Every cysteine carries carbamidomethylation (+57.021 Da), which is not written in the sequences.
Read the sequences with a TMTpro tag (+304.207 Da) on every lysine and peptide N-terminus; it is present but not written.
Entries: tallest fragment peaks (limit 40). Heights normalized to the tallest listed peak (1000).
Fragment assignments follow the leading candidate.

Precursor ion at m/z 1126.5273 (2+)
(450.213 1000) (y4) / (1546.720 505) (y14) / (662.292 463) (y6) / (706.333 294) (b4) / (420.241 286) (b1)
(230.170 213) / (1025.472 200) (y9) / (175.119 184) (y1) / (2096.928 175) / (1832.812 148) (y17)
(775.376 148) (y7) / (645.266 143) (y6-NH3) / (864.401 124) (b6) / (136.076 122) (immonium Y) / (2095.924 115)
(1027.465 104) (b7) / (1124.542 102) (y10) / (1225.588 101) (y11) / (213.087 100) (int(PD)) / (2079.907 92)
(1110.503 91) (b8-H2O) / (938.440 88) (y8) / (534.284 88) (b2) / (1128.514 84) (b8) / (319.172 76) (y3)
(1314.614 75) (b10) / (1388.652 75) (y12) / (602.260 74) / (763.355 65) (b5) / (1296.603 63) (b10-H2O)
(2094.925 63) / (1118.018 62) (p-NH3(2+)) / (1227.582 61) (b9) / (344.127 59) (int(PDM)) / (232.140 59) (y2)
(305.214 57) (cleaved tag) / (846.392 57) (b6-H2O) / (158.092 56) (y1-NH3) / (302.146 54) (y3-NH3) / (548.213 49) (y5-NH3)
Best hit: DNGDGTYTVSYLPDMSGR (prob. 0.99)
Formula: C89[13C]7H147N23[15N]2O35S | Calculated monoisotopic mass: 2251.0388 Da | Precursor error: +0.6 ppm | Share of listed intensity explained: 88% | Cleavages seen: 15 of 17 | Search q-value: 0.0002 | Protein: Filamin-C (FLNC, Q14315) | Position in protein: 1592-1609 | Measured neutral mass: 2251.040 Da | Residues whose order the peaks leave open: G3-D4, P13-D14

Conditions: The biological source of the sample is Homo sapiens. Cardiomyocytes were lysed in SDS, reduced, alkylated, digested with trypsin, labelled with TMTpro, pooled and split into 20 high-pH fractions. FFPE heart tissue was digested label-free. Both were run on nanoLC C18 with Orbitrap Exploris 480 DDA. Proteins were cut into peptides with trypsin. Instrument: Orbitrap Exploris 480; fragmentation: HCD.